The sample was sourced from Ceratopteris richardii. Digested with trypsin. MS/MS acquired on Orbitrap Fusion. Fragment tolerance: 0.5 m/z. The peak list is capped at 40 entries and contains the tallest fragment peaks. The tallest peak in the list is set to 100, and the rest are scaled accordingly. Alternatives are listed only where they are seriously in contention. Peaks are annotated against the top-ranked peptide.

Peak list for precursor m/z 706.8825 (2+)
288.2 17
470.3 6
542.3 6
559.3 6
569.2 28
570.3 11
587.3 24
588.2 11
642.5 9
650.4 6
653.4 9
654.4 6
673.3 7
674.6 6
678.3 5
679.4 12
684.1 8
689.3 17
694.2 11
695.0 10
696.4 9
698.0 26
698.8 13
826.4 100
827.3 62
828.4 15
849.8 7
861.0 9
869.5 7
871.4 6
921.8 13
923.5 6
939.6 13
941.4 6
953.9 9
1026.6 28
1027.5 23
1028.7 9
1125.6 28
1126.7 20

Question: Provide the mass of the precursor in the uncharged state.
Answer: (m/z − 1.00728) × 2 = 1411.750 Da.

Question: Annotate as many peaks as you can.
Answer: 826.4 is y7, 939.6 is y8, 470.3 is y8++, 1026.6 is y9, 1125.6 is y10, 288.2 is b2, 587.3 is b5, 941.4 is b8, 569.2 is b5-H2O, 923.5 is b8-H2O, 559.3 is a5, 698.0 is parent-H2O++, 570.3 is b5-H2O iso1, 588.2 is b5 iso1, 827.3 is y7 iso1, 1027.5 is y9 iso1, 1126.7 is y10 iso1

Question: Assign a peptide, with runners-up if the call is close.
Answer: TWVSLPAWDPLK (99%)

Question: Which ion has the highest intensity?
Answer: The signal at m/z 826.4 corresponds to y7, namely the last 7 residues (PAWDPLK), charge 1+.

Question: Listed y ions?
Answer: y7, y8, y9 and y10.

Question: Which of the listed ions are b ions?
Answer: b2, b5 and b8.